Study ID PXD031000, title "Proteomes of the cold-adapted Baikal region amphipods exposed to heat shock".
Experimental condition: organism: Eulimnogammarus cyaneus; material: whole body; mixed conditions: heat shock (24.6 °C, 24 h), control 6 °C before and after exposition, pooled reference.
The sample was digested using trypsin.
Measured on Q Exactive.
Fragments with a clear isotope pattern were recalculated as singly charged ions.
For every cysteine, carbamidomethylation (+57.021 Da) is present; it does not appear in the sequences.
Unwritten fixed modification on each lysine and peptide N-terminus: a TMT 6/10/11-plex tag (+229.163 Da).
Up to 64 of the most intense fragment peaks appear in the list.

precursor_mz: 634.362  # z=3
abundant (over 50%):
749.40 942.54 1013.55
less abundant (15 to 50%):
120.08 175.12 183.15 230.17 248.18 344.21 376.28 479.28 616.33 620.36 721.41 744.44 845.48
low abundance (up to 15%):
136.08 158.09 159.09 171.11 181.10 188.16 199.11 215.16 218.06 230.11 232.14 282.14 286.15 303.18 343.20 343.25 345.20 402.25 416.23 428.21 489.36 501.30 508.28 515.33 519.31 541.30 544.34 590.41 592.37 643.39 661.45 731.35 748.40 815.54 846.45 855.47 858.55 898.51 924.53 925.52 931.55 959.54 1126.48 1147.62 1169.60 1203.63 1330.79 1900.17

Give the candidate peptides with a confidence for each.
NYLEPIPTTQLVQR
Probability: 99%
Close rivals: none

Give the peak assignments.
imm Y (136.08); y1-NH3 (158.09); internal PT-CO (171.11); y1 (175.12); internal PT-H2O (181.10); internal PT (199.11); internal TQ (230.11); intact tag (230.17); y2-NH3 (286.15); y2 (303.18); internal TQL (343.20); b1 (344.21); y3 (402.25); internal PTTQ (428.21); a2 (479.28); y4 (515.33); y9-H2O++ (519.31); internal PTTQL (541.30); a3 (592.37); b3 (620.36); y5 (643.39); a4 (721.41); y6 (744.44); b4 (749.40); y7 (845.48); b5 (846.45); y8-H2O (924.53); y8-NH3 (925.52); a6 (931.55); y8 (942.54); b6 (959.54)

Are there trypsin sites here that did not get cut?
No site was missed.

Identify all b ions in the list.
b1, b3, b4, b5 and b6.